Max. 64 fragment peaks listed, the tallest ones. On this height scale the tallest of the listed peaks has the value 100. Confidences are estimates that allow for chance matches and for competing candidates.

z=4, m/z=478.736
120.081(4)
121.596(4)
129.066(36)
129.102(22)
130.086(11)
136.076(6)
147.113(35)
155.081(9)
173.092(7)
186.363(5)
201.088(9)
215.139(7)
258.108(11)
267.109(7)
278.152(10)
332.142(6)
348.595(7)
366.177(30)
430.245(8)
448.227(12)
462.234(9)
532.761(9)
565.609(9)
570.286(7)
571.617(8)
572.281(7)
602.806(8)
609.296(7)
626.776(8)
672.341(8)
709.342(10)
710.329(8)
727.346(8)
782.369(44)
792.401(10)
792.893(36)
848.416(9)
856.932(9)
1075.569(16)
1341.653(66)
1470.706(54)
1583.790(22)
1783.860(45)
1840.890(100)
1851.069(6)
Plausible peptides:
1. AGAELEHESEGGRTPLMK	0.99
Calculated mass: 1910.9156 Da
Intensity explained: 66%
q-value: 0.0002
Order taken from the database: S9-E10, G11-L16
Annotation: b(2) (129.066), y(1)-H2O (129.102), y(1)-NH3 (130.086), y(1) (147.113), int(AE-CO) (173.092), int(AE) (201.088), int(GAE) (258.108), int(EH) (267.109), y(2) (278.152), y(8)^2 (430.245), y(15)^3 (571.617), y(11)^2 (602.806), y(13)-NH3^2 (727.346), y(14)^2 (792.401), y(15)-NH3^2 (848.416), y(15)^2 (856.932), y(10) (1075.569), y(12) (1341.653), y(13) (1470.706), y(14) (1583.790), y(16) (1783.860), y(17) (1840.890)

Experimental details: Species listed for the study: Spodoptera frugiperda and Trichoplusia ni. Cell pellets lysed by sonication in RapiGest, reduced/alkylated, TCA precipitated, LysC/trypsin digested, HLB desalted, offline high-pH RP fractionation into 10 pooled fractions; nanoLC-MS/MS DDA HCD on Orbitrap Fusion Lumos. Experimental condition: strain: High Five; material: cells; extract: tryptic peptides, high pH reversed-phase prefractionated; method: MaxQuant Andromeda peak list, HCD FTMS. The sample was digested using trypsin. These are deconvoluted peaks, so an ion of higher charge, the precursor included, can appear at its 1+ m/z.